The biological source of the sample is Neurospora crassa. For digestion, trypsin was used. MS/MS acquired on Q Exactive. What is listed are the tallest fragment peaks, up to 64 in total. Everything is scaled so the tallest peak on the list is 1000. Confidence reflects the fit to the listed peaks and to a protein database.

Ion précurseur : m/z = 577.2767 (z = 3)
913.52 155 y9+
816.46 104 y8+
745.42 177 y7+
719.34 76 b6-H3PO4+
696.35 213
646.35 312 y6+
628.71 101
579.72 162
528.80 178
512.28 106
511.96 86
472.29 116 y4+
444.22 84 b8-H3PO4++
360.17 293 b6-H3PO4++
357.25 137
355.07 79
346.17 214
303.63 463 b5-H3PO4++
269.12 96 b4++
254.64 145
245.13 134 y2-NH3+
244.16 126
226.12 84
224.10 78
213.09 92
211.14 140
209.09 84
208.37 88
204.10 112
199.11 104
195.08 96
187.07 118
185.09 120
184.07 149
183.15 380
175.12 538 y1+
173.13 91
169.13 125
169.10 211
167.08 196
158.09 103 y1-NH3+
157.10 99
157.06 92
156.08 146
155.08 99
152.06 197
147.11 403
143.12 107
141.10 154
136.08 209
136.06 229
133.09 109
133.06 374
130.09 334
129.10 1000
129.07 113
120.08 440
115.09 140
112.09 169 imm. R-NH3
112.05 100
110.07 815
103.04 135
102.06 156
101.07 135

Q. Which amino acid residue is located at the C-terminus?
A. R = arginine.

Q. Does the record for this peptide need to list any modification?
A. The answer is yes: phosphorylation on S3 and phosphorylation on S5.

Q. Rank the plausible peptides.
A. RRS[Phospho]GS[Phospho]LPAVSSPLSR
Reliability: 99%